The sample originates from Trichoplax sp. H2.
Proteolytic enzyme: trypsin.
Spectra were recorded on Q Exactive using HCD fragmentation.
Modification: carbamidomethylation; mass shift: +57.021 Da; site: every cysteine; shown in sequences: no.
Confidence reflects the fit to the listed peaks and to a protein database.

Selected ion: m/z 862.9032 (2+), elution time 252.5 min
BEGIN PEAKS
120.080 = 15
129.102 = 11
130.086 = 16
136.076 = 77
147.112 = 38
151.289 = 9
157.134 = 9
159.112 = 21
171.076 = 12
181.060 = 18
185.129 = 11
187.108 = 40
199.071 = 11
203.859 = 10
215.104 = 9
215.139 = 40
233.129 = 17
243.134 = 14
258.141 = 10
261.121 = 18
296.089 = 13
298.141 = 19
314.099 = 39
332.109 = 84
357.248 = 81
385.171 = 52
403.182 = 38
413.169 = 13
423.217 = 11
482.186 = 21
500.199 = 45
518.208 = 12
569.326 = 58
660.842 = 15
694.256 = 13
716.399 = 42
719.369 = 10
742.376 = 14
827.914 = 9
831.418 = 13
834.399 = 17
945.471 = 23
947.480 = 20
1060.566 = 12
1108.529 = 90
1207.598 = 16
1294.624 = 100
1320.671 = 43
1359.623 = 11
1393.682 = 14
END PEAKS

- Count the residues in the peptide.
  15 amino acid residues.

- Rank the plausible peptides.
  ESDVSVYNDFPDPIK
Confidence in the match: 99%

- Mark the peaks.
  147.11 y1+, 357.25 y3+, 569.33 y5+, 716.40 y6+, 831.42 y7+, 945.47 y8+, 1108.53 y9+, 1207.60 y10+, 1294.62 y11+, 1393.68 y12+, 332.11 b3+, 518.21 b5+, 129.10 y1-H2O+, 130.09 y1-NH3+, 199.07 b2-H2O+, 314.10 b3-H2O+, 413.17 b4-H2O+, 500.20 b5-H2O+, 159.11 int VS-CO, 187.11 int VS, 215.10 int DV, 120.08 imm(F), 136.08 imm(Y)
Another precursor seems to contribute: EIYPYILDQTSEVR (2+), giving 243.13 b2+, 719.37 y6+, 947.48 y8+, 1060.57 y9+, 1320.67 y11+